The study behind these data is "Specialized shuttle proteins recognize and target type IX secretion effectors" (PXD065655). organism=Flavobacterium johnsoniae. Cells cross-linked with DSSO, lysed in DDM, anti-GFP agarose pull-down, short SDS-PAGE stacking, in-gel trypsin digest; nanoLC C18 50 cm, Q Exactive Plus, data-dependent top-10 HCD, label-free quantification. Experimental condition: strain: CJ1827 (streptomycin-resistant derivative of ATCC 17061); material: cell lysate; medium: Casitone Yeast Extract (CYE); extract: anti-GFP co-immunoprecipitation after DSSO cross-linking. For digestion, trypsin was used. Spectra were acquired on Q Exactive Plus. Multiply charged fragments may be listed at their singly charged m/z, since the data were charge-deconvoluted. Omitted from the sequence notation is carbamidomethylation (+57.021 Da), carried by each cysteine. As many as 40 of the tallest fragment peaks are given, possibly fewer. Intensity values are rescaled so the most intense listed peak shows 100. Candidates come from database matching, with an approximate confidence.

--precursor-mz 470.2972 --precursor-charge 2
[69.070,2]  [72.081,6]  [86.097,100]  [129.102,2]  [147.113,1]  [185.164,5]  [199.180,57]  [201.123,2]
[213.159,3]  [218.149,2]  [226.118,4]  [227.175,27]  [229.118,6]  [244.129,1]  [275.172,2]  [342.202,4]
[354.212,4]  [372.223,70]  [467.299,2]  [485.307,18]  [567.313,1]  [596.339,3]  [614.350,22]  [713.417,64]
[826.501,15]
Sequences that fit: {"ILVELPGAK": 0.99}
Modified residues: none
Calculated mass: 938.5801 Da
Precursor mass error: -0.2 ppm
Precursor neutral mass: 938.580 Da
Peaks accounted for:
72.081 → immonium V
86.097 → immonium L/I
129.102 → y1-H2O
147.113 → y1
185.164 → LV-CO internal
199.180 → a2
201.123 → y2-NH3
213.159 → LV internal
218.149 → y2
226.118 → PGA internal
227.175 → b2
229.118 → VE internal
275.172 → y3
342.202 → LVE internal
354.212 → y4-H2O
372.223 → y4
485.307 → y5
596.339 → y6-H2O
614.350 → y6
713.417 → y7
826.501 → y8